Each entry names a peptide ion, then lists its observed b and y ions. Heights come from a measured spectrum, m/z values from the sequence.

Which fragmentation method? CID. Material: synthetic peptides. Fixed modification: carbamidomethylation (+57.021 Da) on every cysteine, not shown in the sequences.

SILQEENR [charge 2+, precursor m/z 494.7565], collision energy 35
[175.119, 2%] [y1]|[201.123, 24%] [b2]|[274.127, 1%] [y4++]|[289.162, 7%] [y2]|[314.207, 15%] [b3]|[338.156, 3%] [y5++]|[394.698, 100%] [y6++]|[418.204, 16%] [y3]|[442.266, 10%] [b4]|[451.241, 2%] [y7++]|
[547.247, 45%] [y4]|[571.309, 7%] [b5]|[675.306, 49%] [y5]|[700.351, 3%] [b6]|[788.390, 64%] [y6]|[814.394, 2%] [b7]|[901.474, 1%] [y7]

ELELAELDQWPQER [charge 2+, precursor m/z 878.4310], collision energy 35
[304.162, 1%] [y2]|[372.177, 2%] [b3]|[432.220, 2%] [y3]|[485.261, 1%] [b4]|[529.273, 100%] [y4]|[536.265, 1%] [y8++]|[556.298, 4%] [b5]|[600.786, 1%] [y9++]|[636.304, 1%] [y10++]|[685.340, 8%] [b6]|
[692.846, 1%] [y11++]|[715.352, 48%] [y5]|[757.368, 3%] [y12++]|[798.424, 15%] [b7]|[813.910, 1%] [y13++]|[843.411, 11%] [y6]|[913.451, 7%] [b8]|[958.438, 28%] [y7]|[1041.510, 27%] [b9]|[1071.522, 15%] [y8]|
[1200.564, 16%] [y9]|[1227.589, 60%] [b10]|[1271.601, 8%] [y10]|[1324.642, 1%] [b11]|[1384.686, 3%] [y11]|[1452.701, 2%] [b12]|[1513.728, 1%] [y12]|[1581.743, 4%] [b13]

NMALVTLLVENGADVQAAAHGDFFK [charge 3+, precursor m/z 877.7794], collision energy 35
[246.091, 1%] [b2]|[294.181, 1%] [y2]|[307.153, 1%] [y5++]|[317.128, 10%] [b3]|[411.201, 1%] [y7++]|[430.212, 12%] [b4]|[441.250, 3%] [y3]|[482.238, 1%] [y9++]|[529.280, 9%] [b5]|[546.267, 2%] [y10++]|
[556.277, 1%] [y4]|[595.801, 1%] [y11++]|[613.298, 7%] [y5]|[630.328, 8%] [b6]|[653.315, 2%] [y12++]|[688.833, 2%] [y13++]|[717.344, 13%] [y14++]|[743.412, 14%] [b7]|[750.357, 6%] [y6]|[774.365, 19%] [y15++]|
[821.394, 10%] [y7]|[838.887, 28%] [y16++]|[856.496, 23%] [b8]|[888.421, 30%] [y17++]|[892.431, 6%] [y8]|[944.963, 94%] [y18++]|[955.565, 12%] [b9]|[963.468, 8%] [y9]|[1001.505, 32%] [y19++]|[1038.531, 1%] [b21++]|
[1052.029, 100%] [y20++]|[1084.607, 10%] [b10]|[1091.527, 4%] [y10]|[1101.563, 89%] [y21++]|[1158.105, 49%] [y22++]|[1169.578, 1%] [b23++]|[1190.595, 2%] [y11]|[1193.624, 52%] [y23++]|[1198.650, 3%] [b11]|[1243.113, 2%] [b24++]|
[1255.672, 1%] [b12]|[1259.144, 1%] [y24++]|[1305.622, 2%] [y12]|[1326.709, 1%] [b13]|[1376.659, 1%] [y13]|[1433.681, 1%] [y14]|[1441.736, 1%] [b14]|[1540.804, 1%] [b15]|[1547.724, 1%] [y15]|[1775.835, 1%] [y17]

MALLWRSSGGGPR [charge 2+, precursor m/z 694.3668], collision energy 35
[203.085, 12%] [b2]|[272.172, 8%] [y2]|[309.154, 2%] [y7++]|[316.169, 63%] [b3]|[329.193, 3%] [y3]|[386.215, 9%] [y4]|[386.220, 9%] [b6++]|[387.204, 5%] [y8++]|[429.253, 12%] [b4]|[443.236, 14%] [y5]|
[473.252, 1%] [b8++]|[480.244, 11%] [y9++]|[530.268, 28%] [y6]|[530.274, 28%] [b10++]|[536.786, 12%] [y10++]|[558.785, 3%] [b11++]|[593.328, 23%] [y11++]|[615.332, 14%] [b5]|[617.300, 100%] [y7]|[628.847, 11%] [y12++]|
[771.433, 30%] [b6]|[773.401, 5%] [y8]|[858.465, 8%] [b7]|[945.497, 14%] [b8]|[959.481, 9%] [y9]|[1002.519, 12%] [b9]|[1059.540, 19%] [b10]|[1072.565, 3%] [y10]|[1116.562, 33%] [b11]|[1185.649, 1%] [y11]|
[1213.615, 17%] [b12]|[1256.686, 1%] [y12]

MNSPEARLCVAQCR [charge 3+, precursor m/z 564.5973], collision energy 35
[168.078, 1%] [y2++]|[175.119, 1%] [y1]|[232.108, 1%] [y3++]|[246.091, 21%] [b2]|[267.626, 1%] [y4++]|[317.160, 2%] [y5++]|[333.123, 12%] [b3]|[335.150, 2%] [y2]|[393.682, 1%] [b7++]|[397.176, 1%] [y6++]|
[430.175, 1%] [b4]|[450.224, 2%] [b8++]|[453.718, 4%] [y7++]|[463.208, 5%] [y3]|[530.239, 6%] [b9++]|[531.768, 4%] [y8++]|[534.245, 11%] [y4]|[567.287, 1%] [y9++]|[579.773, 2%] [b10++]|[615.292, 2%] [b11++]|
[630.255, 1%] [b6]|[631.808, 3%] [y10++]|[633.314, 8%] [y5]|[680.335, 100%] [y11++]|[759.337, 1%] [b13++]|[780.872, 34%] [y13++]|[786.356, 1%] [b7]|[793.344, 2%] [y6]|[899.440, 1%] [b8]|[906.428, 1%] [y7]|
[1059.471, 1%] [b9]

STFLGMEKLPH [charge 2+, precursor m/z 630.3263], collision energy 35
[189.087, 1%] [b2]|[253.130, 40%] [y2]|[312.179, 1%] [y5++]|[336.155, 15%] [b3]|[366.214, 13%] [y3]|[377.699, 2%] [y6++]|[406.210, 9%] [y7++]|[449.239, 8%] [b4]|[462.752, 21%] [y8++]|[494.309, 21%] [y4]|
[504.265, 3%] [b9++]|[506.261, 10%] [b5]|[536.286, 66%] [y9++]|[552.792, 7%] [b10++]|[586.810, 12%] [y10++]|[623.351, 9%] [y5]|[637.301, 2%] [b6]|[754.392, 25%] [y6]|[766.344, 11%] [b7]|[811.413, 100%] [y7]|
[894.439, 12%] [b8]|[924.497, 23%] [y8]|[1007.523, 96%] [b9]|[1071.566, 7%] [y9]|[1104.576, 27%] [b10]|[1172.613, 1%] [y10]

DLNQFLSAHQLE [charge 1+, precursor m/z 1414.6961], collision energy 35
[471.220, 1%] [b4]|[526.262, 16%] [y4]|[597.299, 6%] [y5]|[618.288, 2%] [b5]|[684.331, 15%] [y6]|[731.372, 3%] [b6]|[797.415, 10%] [y7]|[818.404, 2%] [b7]|[889.441, 6%] [b8]|[944.484, 7%] [y8]|
[1026.500, 48%] [b9]|[1072.542, 3%] [y9]|[1154.559, 100%] [b10]|[1186.585, 7%] [y10]|[1267.643, 96%] [b11]|[1299.669, 17%] [y11]

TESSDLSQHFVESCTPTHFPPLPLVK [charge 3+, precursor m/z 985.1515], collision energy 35
[285.205, 2%] [y5++]|[318.130, 2%] [b3]|[359.265, 5%] [y3]|[405.162, 3%] [b4]|[456.318, 20%] [y4]|[493.215, 4%] [b9++]|[520.189, 8%] [b5]|[524.321, 9%] [y9++]|[569.402, 7%] [y5]|[616.283, 12%] [b11++]|
[623.371, 9%] [y11++]|[633.273, 9%] [b6]|[666.455, 13%] [y6]|[720.305, 10%] [b7]|[724.320, 15%] [b13++]|[763.508, 100%] [y7]|[797.427, 33%] [y14++]|[804.336, 17%] [b14++]|[848.363, 14%] [b8]|[903.386, 35%] [b16++]|
[910.576, 99%] [y8]|[911.482, 48%] [y16++]|[953.910, 58%] [b17++]|[1022.439, 24%] [b18++]|[1047.635, 11%] [y9]|[1053.546, 43%] [y18++]|[1095.974, 67%] [b19++]|[1117.575, 17%] [y19++]|[1132.491, 21%] [b10]|[1144.500, 10%] [b20++]|
[1148.683, 11%] [y10]|[1161.091, 52%] [y20++]|[1193.026, 15%] [b21++]|[1217.633, 47%] [y21++]|[1231.559, 20%] [b11]|[1245.735, 36%] [y11]|[1249.568, 63%] [b22++]|[1318.662, 8%] [y23++]|[1346.783, 9%] [y12]|[1354.637, 13%] [b24++]|
[1360.602, 25%] [b12]|[1362.178, 24%] [y24++]|[1404.171, 25%] [b25++]|[1426.700, 11%] [y25++]|[1447.634, 3%] [b13]|[1506.814, 5%] [y13]|[1593.846, 9%] [y14]|[1607.664, 1%] [b14]|[1708.712, 10%] [b15]|[1722.888, 3%] [y15]|
[1805.765, 3%] [b16]|[1821.957, 2%] [y16]|[1906.812, 1%] [b17]|[1969.025, 1%] [y17]

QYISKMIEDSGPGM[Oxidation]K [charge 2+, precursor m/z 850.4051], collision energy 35
[294.148, 29%] [y2]|[351.170, 2%] [y3]|[354.155, 4%] [y7++]|[405.213, 13%] [b3]|[448.222, 9%] [y4]|[475.218, 6%] [y9++]|[492.245, 6%] [b4]|[505.244, 11%] [y5]|[554.771, 8%] [b9++]|[592.276, 44%] [y6]|
[598.287, 2%] [b10++]|[620.340, 14%] [b5]|[626.798, 4%] [b11++]|[675.324, 7%] [b12++]|[704.844, 15%] [y13++]|[707.303, 20%] [y7]|[777.352, 24%] [b14++]|[786.376, 100%] [y14++]|[836.345, 38%] [y8]|[864.465, 8%] [b7]|
[949.430, 15%] [y9]|[993.507, 2%] [b8]|[1080.470, 27%] [y10]|[1108.534, 14%] [b9]|[1195.566, 3%] [b10]|[1208.565, 1%] [y11]|[1252.588, 9%] [b11]|[1295.597, 7%] [y12]|[1349.641, 1%] [b12]|[1408.681, 2%] [y13]|
[1553.697, 4%] [b14]|[1571.744, 2%] [y14]

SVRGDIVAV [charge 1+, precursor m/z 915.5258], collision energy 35
[288.192, 1%] [y3]|[343.209, 10%] [b3]|[400.230, 3%] [b4]|[401.276, 1%] [y4]|[515.257, 100%] [b5]|[516.303, 1%] [y5]|[573.324, 1%] [y6]|[628.341, 18%] [b6]|[727.410, 18%] [b7]|[729.425, 6%] [y7]|
[798.447, 34%] [b8]|[828.494, 2%] [y8]

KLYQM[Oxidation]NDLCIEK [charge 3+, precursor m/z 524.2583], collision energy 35
[147.113, 1%] [y1]|[195.123, 1%] [y3++]|[242.186, 8%] [b2]|[267.158, 1%] [b4++]|[275.139, 6%] [y4++]|[276.155, 16%] [y2]|[331.681, 10%] [y5++]|[340.675, 12%] [b5++]|[389.194, 24%] [y6++]|[389.239, 24%] [y3]|
[397.697, 9%] [b6++]|[405.250, 13%] [b3]|[455.210, 100%] [b7++]|[511.752, 36%] [b8++]|[533.308, 10%] [b4]|[549.270, 78%] [y4]|[583.763, 13%] [y9++]|[591.768, 10%] [b9++]|[648.310, 10%] [b10++]|[662.354, 59%] [y5]|
[665.294, 12%] [y10++]|[680.344, 6%] [b5]|[712.831, 29%] [b11++]|[721.836, 2%] [y11++]|[777.381, 11%] [y6]|[794.387, 3%] [b6]|[891.424, 9%] [y7]|[909.413, 20%] [b7]|[1022.498, 2%] [b8]|[1038.459, 1%] [y8]|
[1166.518, 1%] [y9]|[1182.528, 1%] [b9]

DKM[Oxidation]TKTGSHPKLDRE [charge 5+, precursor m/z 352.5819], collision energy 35
[148.060, 3%] [y1]|[196.086, 1%] [b3++]|[207.441, 2%] [b5+++]|[210.098, 2%] [y3++]|[220.794, 1%] [y5+++]|[241.123, 7%] [b6+++]|[244.129, 2%] [b2]|[246.610, 2%] [b4++]|[253.145, 17%] [y6+++]|[260.130, 1%] [b7+++]|
[266.640, 4%] [y4++]|[289.141, 1%] [b8+++]|[298.831, 10%] [y7+++]|[304.162, 11%] [y2]|[327.842, 17%] [y8+++]|[334.827, 56%] [b9+++]|[346.849, 18%] [y9+++]|[361.181, 2%] [b6++]|[367.178, 4%] [b10+++]|[379.214, 100%] [y6++]|
[380.532, 24%] [y10+++]|[391.165, 4%] [b3]|[419.188, 11%] [y3]|[423.230, 1%] [y11+++]|[433.208, 5%] [b8++]|[447.571, 3%] [b12+++]|[456.913, 4%] [y12+++]|[485.914, 2%] [b13+++]|[491.259, 2%] [y8++]|[492.212, 3%] [b4]|
[501.737, 5%] [b9++]|[505.924, 2%] [y13+++]|[519.770, 4%] [y9++]|[532.273, 12%] [y4]|[537.947, 1%] [b14+++]|[548.623, 1%] [y14+++]|[550.264, 1%] [b10++]|[570.294, 3%] [y10++]|[614.311, 1%] [b11++]|[620.307, 1%] [b5]|
[660.367, 2%] [y5]|[757.420, 1%] [y6]|[758.383, 1%] [y13++]

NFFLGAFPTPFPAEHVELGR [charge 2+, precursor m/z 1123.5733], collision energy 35
[345.224, 2%] [y3]|[409.187, 4%] [b3]|[474.267, 3%] [y4]|[522.271, 1%] [b4]|[573.336, 2%] [y5]|[577.801, 1%] [y10++]|[579.293, 1%] [b5]|[626.328, 4%] [y11++]|[650.330, 6%] [b6]|[676.852, 1%] [y12++]|
[710.394, 6%] [y6]|[725.378, 5%] [y13++]|[797.398, 7%] [b7]|[798.912, 10%] [y14++]|[834.431, 1%] [y15++]|[837.409, 1%] [b15++]|[839.437, 2%] [y7]|[862.941, 3%] [y16++]|[886.943, 1%] [b16++]|[894.451, 1%] [b8]|
[910.474, 1%] [y8]|[919.483, 7%] [y17++]|[951.465, 1%] [b17++]|[995.499, 1%] [b9]|[1007.527, 22%] [y9]|[1036.517, 1%] [b19++]|[1066.552, 3%] [y19++]|[1092.551, 3%] [b10]|[1154.595, 2%] [y10]|[1239.620, 2%] [b11]|
[1251.648, 25%] [y11]|[1336.672, 1%] [b12]|[1352.696, 5%] [y12]|[1407.710, 1%] [b13]|[1449.749, 100%] [y13]|[1536.752, 1%] [b14]|[1596.817, 14%] [y14]|[1667.854, 2%] [y15]|[1673.811, 1%] [b15]|[1724.875, 7%] [y16]|
[1772.880, 2%] [b16]|[1837.960, 1%] [y17]|[1901.922, 1%] [b17]|[1985.028, 1%] [y18]

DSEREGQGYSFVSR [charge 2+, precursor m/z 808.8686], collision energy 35
[262.151, 1%] [y2]|[361.219, 1%] [y3]|[408.206, 1%] [y7++]|[430.181, 1%] [b8++]|[472.235, 1%] [y8++]|[488.210, 2%] [b4]|[508.288, 2%] [y4]|[555.228, 1%] [b10++]|[565.267, 1%] [y10++]|[595.320, 4%] [y5]|
[617.253, 3%] [b5]|[643.318, 17%] [y11++]|[674.274, 1%] [b6]|[678.297, 1%] [b12++]|[707.839, 2%] [y12++]|[751.355, 100%] [y13++]|[758.383, 2%] [y6]|[802.333, 1%] [b7]|[815.405, 3%] [y7]|[859.354, 1%] [b8]|
[943.463, 1%] [y8]|[1000.485, 11%] [y9]|[1022.417, 2%] [b9]|[1109.449, 2%] [b10]|[1129.527, 7%] [y10]|[1256.518, 2%] [b11]|[1285.628, 1%] [y11]|[1355.586, 3%] [b12]|[1414.671, 1%] [y12]|[1442.618, 3%] [b13]